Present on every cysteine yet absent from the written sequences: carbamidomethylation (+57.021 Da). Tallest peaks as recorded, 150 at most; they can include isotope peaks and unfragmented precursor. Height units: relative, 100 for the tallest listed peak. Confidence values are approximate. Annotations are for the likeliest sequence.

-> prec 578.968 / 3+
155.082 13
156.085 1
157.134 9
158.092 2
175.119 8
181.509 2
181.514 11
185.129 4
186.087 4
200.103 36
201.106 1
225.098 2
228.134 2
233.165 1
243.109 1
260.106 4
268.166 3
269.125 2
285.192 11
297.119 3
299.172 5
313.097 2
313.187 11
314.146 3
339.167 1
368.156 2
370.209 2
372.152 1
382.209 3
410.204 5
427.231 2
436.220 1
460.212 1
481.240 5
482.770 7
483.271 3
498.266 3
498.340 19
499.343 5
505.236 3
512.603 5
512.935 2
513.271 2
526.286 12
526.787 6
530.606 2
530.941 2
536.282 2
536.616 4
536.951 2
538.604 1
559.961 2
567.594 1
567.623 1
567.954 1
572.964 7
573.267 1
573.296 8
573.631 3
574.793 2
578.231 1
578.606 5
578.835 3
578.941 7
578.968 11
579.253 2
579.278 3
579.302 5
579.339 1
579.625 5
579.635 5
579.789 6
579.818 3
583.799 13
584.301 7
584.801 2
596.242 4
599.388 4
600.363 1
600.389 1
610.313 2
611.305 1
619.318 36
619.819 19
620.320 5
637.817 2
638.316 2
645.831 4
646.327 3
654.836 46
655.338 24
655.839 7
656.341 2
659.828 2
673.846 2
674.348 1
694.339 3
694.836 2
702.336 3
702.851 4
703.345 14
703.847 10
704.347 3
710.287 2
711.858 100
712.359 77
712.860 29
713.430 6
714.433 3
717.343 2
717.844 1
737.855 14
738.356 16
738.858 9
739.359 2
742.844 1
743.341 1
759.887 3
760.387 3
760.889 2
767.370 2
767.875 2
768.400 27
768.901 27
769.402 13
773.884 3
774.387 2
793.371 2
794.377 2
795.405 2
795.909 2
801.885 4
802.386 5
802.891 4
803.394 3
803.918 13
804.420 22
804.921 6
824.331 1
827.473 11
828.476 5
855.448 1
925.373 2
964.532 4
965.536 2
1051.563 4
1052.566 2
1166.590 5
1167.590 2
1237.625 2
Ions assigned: AL-CO internal = 157.13; y(1)-NH3 = 158.09; y(1) = 175.12; AL internal = 185.13; NA internal = 186.09; b(3) = 200.10; b(3) isotope = 201.11; SH internal = 225.10; LN internal = 228.13; a(4) = 285.19; ALN internal = 299.17; b(4) = 313.19; AALN internal = 370.21; NAAD internal = 372.15; b(5)-NH3 = 410.20; b(5) = 427.23; b(6)-NH3 = 481.24; y(8)++ = 482.77; y(8)++ isotope = 483.27; b(6) = 498.27; y(4) = 498.34; y(4) isotope = 499.34; y(14)+++ = 512.60; y(14)+++ isotope = 512.94; y(14)+++ 2nd isotope = 513.27; y(9)++ = 526.29; y(9)++ isotope = 526.79; y(15)+++ = 536.28; y(15)+++ isotope = 536.62; y(15)+++ 2nd isotope = 536.95; y(16)+++ = 559.96; p-H2O+++ = 572.96; p-H2O+++ isotope = 573.30; p-H2O+++ 2nd isotope = 573.63; y(10)-H2O++ = 574.79; p+++ = 578.97; p+++ isotope = 579.30; p+++ 2nd isotope = 579.64; y(10)++ = 583.80; y(10)++ isotope = 584.30; y(10)++ 2nd isotope = 584.80; y(5) = 599.39; y(5) isotope = 600.39; y(11)-H2O++ = 610.31; y(11)++ = 619.32; y(11)++ isotope = 619.82; y(11)++ 2nd isotope = 620.32; y(12)-H2O++ = 645.83; y(12)-H2O++ isotope = 646.33; y(12)++ = 654.84; y(12)++ isotope = 655.34; y(12)++ 2nd isotope = 655.84; y(12)++ 3rd isotope = 656.34; y(13)-H2O++ = 702.85; y(13)-NH3++ = 703.35; y(13)-NH3++ isotope = 703.85; y(13)-NH3++ 2nd isotope = 704.35; y(13)++ = 711.86; y(13)++ isotope = 712.36; y(13)++ 2nd isotope = 712.86; y(6) = 713.43; y(6) isotope = 714.43; y(14)-NH3++ = 759.89; y(14)-NH3++ isotope = 760.39; y(14)-NH3++ 2nd isotope = 760.89; y(14)++ = 768.40; y(14)++ isotope = 768.90; y(14)++ 2nd isotope = 769.40; y(15)-NH3++ = 795.41; y(15)-NH3++ isotope = 795.91; y(15)++ = 803.92; y(15)++ isotope = 804.42; y(15)++ 2nd isotope = 804.92; y(7) = 827.47; y(7) isotope = 828.48; y(8) = 964.53; y(8) isotope = 965.54; y(9) = 1051.56; y(9) isotope = 1052.57; y(10) = 1166.59; y(10) isotope = 1167.59; y(11) = 1237.63
ID: GAALNAADSHNNTPLLR
Match confidence: very strong, 99%
Molecular formula: C72H119N25O25 | Calculated mass: 1733.8809 Da | Intensity explained: 79% | Cleavages seen: 14 of 16 | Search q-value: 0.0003 | Taxon: Chlamydomonas reinhardtii | Observed mass: 1733.882 Da | Order not shown by the fragments: P14-L16

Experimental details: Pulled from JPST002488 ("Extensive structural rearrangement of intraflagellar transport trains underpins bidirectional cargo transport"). Material from Chlamydomonas reinhardtii was analysed. Recorded for this sample: strain: CC-4422 (dhc1b-3, mt+); genotype: dhc1b-3 temperature-sensitive dynein-2 heavy chain mutant; material: cilia; treatment: 34 °C for 10 hours, in situ DSSO cross-linking; medium: Tris-acetate-phosphate (TAP); extract: DSSO cross-linked peptides, size exclusion chromatography fraction; fraction: SEC B12. The sample was digested using trypsin. Data acquired on Orbitrap Eclipse.